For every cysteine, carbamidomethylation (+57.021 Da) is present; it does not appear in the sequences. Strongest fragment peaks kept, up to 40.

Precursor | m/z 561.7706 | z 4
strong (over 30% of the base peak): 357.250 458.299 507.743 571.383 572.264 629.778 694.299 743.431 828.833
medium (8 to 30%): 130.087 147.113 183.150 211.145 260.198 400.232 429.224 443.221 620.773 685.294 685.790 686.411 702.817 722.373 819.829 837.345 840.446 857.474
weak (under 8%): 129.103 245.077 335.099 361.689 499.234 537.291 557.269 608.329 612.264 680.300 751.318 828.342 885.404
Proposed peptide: KRDHANYEEDENGDITPIK - 0.99
Modified residues: none; Calculated monoisotopic mass: 2243.0455 Da; Intensity explained: 93%; Protein's organism: Homo sapiens; Observed mass: 2243.053 Da; Residues whose order the peaks leave open: K1-D3
Labelled peaks: y1 = 147.113; y2 = 260.198; y3 = 357.250; y4 = 458.299; y5 = 571.383; y6 = 686.411; y7 = 743.431; y8 = 857.474; b3 = 400.232; b4 = 537.291; b5 = 608.329; b6 = 722.373; b6++ = 361.689; b7++ = 443.221; b8++ = 507.743; b9++ = 572.264; b10++ = 629.778; b11++ = 694.299; b12++ = 751.318; b14++ = 837.345; y1-H2O = 129.103; y1-NH3 = 130.087; y8-NH3 = 840.446; b8-NH3++ = 499.234; b10-H2O++ = 620.773; b11-H2O++ = 685.294; b11-NH3++ = 685.790; b14-H2O++ = 828.342; b14-NH3++ = 828.833; precursor-H2O++++ = 557.269; int. PI-CO = 183.150; int. PI = 211.145; int. ED = 245.077

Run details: The analysed material came from Homo sapiens. Enzymatic digestion was performed using trypsin. Ions fragmented via HCD.